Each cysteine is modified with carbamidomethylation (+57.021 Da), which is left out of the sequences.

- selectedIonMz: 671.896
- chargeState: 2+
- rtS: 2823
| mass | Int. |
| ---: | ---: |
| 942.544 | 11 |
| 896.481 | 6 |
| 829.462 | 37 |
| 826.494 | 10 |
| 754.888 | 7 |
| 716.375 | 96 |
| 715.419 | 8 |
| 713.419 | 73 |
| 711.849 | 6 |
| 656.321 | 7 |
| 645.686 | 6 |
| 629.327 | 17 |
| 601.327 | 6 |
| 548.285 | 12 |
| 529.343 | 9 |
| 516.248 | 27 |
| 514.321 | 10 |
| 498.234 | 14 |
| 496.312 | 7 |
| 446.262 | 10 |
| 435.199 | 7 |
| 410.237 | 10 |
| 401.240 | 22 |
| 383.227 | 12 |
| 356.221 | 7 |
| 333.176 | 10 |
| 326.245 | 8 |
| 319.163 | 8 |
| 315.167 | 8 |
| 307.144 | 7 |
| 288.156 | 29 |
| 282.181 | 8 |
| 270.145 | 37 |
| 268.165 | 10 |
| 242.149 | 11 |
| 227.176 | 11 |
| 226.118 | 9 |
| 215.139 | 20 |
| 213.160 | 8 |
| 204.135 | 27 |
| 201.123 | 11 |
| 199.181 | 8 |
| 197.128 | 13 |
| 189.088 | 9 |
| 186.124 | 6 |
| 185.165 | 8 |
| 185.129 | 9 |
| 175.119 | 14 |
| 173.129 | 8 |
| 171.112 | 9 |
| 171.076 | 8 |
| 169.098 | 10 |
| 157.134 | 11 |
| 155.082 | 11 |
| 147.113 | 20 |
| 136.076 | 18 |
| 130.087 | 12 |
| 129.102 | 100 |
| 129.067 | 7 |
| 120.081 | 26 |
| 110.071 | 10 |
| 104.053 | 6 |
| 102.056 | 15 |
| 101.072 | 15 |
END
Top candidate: STVLLLPALQCK (confident, 99%)
Modified residues: only the fixed ones | Elemental formula: C60H107N15O17S | Share of listed intensity explained: 47% | Cleavages seen: 9 of 11 | Source protein: CDP-Glycerol:Poly(Glycerophosphate) glycerophosphotransferase (ANACAC_00192, B0M990) | Organism: Anaerostipes caccae | Neutral mass: 1341.777 Da | Residues whose order the peaks leave open: S1-T2, P7-A8
Ions assigned: immonium Q 101.072 | y_1-H2O 129.102 | y_1-NH3 130.087 | y_1 147.113 | b_2-H2O 171.076 | b_2 189.088 | b_3-H2O 270.145 | int LPA 282.181 | b_3 288.156 | y_2 307.144 | int VLL 326.245 | b_4-H2O 383.227 | b_4 401.240 | int PALQ 410.237 | y_3 435.199 | b_5-H2O 496.312 | b_5 514.321 | y_4 548.285 | y_6 716.375 | y_7 829.462 | y_8 942.544

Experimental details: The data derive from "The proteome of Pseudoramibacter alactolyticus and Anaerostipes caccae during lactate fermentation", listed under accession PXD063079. Species in the dataset: Anaerostipes caccae and Pseudoramibacter alactolyticus. Proteomics of the chain-elongating bacteria Pseudoramibacter alactolyticus and Anaerostipes caccae grown on lactate with added acetate. For P. alactolyticus, the effect of leaving out acetate on the soluble proteome was also tested by comparing cultures grown on lactate with and without acetate. The peptides result from digestion with trypsin. MS instrument: Q Exactive | fragmentation: HCD.